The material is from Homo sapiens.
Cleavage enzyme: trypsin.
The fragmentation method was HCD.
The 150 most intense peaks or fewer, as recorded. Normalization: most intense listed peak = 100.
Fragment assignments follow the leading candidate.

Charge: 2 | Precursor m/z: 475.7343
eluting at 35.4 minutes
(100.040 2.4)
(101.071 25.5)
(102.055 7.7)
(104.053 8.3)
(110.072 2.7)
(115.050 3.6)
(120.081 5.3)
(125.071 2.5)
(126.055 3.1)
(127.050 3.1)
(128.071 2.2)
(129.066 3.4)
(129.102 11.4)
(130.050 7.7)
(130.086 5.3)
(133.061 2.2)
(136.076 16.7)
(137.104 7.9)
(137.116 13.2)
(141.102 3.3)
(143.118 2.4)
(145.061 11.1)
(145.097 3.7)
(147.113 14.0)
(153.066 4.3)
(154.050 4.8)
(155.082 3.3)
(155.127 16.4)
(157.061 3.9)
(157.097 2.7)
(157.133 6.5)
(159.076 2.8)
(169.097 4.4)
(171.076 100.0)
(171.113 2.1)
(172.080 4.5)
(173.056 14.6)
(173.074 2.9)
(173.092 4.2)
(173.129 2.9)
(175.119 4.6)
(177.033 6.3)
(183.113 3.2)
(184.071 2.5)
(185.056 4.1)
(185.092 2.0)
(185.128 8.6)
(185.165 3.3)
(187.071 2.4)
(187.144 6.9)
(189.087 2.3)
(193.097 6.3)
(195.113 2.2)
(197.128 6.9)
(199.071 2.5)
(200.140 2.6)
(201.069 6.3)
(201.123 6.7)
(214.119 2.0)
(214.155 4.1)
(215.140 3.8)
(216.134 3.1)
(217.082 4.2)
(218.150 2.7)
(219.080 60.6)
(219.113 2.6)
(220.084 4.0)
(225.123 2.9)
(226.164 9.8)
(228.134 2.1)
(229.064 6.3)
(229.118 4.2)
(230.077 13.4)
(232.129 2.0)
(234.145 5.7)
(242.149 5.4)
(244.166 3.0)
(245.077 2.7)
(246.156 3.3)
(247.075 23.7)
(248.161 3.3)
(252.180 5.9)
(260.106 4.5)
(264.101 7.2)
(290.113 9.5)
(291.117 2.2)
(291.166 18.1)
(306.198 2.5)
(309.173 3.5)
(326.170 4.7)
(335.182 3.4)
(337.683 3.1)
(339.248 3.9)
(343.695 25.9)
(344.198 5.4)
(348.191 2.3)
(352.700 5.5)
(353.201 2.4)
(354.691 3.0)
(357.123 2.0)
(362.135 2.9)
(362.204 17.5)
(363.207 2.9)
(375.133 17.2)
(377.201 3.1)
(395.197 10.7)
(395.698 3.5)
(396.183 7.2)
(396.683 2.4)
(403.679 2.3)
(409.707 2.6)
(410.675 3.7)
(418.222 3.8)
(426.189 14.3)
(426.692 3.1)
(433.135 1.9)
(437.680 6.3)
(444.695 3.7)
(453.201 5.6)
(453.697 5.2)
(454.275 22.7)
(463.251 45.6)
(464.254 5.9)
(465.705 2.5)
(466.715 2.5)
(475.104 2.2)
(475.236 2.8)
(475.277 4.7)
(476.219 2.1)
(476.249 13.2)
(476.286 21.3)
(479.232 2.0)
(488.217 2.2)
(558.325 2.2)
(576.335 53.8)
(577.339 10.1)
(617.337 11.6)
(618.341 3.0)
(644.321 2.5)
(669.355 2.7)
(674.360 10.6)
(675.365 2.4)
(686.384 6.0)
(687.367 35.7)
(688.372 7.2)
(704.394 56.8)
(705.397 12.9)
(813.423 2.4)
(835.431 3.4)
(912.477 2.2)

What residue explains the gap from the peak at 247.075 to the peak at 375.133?
The distance between the peaks is 128.058, which fits the residue mass of glutamine (Q), 128.059.

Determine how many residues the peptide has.
Residue count: 9.

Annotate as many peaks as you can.
147.113: y1, 234.145: y2, 291.166: y3, 362.204: y4, 463.251: y5, 232.129: y5(2+), 576.335: y6, 704.394: y7, 352.700: y7(2+), 835.431: y8, 418.222: y8(2+), 247.075: b2, 375.133: b3, 488.217: b4, 129.102: y1-H2O, 130.086: y1-NH3, 216.134: y2-H2O, 173.092: y4-NH3(2+), 558.325: y6-H2O, 686.384: y7-H2O, 687.367: y7-NH3, 343.695: y7-H2O(2+), 409.707: y8-NH3(2+), 229.064: b2-H2O, 357.123: b3-H2O, 219.080: a2, 127.050: internal GS-H2O, 129.066: internal AG, 145.061: internal GS, 187.144: internal LT-CO, 197.128: internal LT-H2O, 214.155: internal QL-CO, 215.140: internal LT, 242.149: internal QL, 260.106: internal MQ, 101.071: Imm-Q, 104.053: Imm-M, 220.084: a2 isotope, 344.198: y7-H2O(2+) isotope, 353.201: y7(2+) isotope, 363.207: y4 isotope, 464.254: y5 isotope, 577.339: y6 isotope, 688.372: y7-NH3 isotope, 705.397: y7 isotope

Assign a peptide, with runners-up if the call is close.
N[+0.9840]MQLTAGSK [confident, 99%]

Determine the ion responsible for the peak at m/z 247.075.
Ion b2 is the peak at m/z 247.075: the first 2 residues (NM), charge 1+.

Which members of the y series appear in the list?
y1, y2, y3, y4, y5, y6, y7 and y8.

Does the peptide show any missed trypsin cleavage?
There are none.